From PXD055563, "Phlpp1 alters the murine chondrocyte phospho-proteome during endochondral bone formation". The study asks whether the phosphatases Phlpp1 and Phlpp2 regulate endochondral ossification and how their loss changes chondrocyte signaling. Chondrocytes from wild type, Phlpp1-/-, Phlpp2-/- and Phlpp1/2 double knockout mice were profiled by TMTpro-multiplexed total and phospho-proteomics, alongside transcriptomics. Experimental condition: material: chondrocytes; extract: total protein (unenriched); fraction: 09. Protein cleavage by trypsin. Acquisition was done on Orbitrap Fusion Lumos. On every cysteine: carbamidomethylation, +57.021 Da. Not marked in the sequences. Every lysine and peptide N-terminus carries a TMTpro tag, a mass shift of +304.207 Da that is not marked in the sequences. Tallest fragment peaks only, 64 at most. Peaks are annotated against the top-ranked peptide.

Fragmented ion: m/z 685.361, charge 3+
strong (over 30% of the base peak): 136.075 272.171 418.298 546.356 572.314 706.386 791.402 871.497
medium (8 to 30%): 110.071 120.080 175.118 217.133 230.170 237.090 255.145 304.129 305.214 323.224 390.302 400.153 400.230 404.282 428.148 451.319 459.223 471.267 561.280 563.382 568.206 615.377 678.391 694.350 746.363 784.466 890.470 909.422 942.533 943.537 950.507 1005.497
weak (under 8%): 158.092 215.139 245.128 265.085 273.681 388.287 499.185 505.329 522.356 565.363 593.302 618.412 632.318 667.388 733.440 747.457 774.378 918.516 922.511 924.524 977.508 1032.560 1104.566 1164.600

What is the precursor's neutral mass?
It comes to 2053.061 Da, via (m/z − 1.00728) × 3.

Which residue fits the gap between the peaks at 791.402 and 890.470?
It works out to 99.068, which fits valine (V) (residue mass 99.068).

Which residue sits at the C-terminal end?
Arginine [R].

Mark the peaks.
175.118  y1
272.171  y2
593.302  y5
694.350  y6
791.402  y7
890.470  y8
1005.497  y9
1104.566  y10
418.298  b1
546.356  b2
706.386  b3
950.507  b5
1164.600  b7
158.092  y1-17
255.145  y2-17
774.378  y7-17
390.302  a1
678.391  a3
922.511  a5
217.133  int. PF-28
245.128  int. PF
459.223  int. PFVD
120.080  imm F
136.075  imm Y
305.214  whole tag

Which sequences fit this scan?
1) LQCPFVDVPTGTYPR (firm, 99%)

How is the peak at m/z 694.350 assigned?
The annotation at m/z 694.350 is y6, which stands for the last 6 residues (TGTYPR), charge 1+.

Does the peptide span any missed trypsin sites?
The peptide contains none.

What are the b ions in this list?
b1, b2, b3, b5 and b7.

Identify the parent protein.
Rho GTPase-activating protein 5 (Arhgap5, P97393), residues 725 to 739.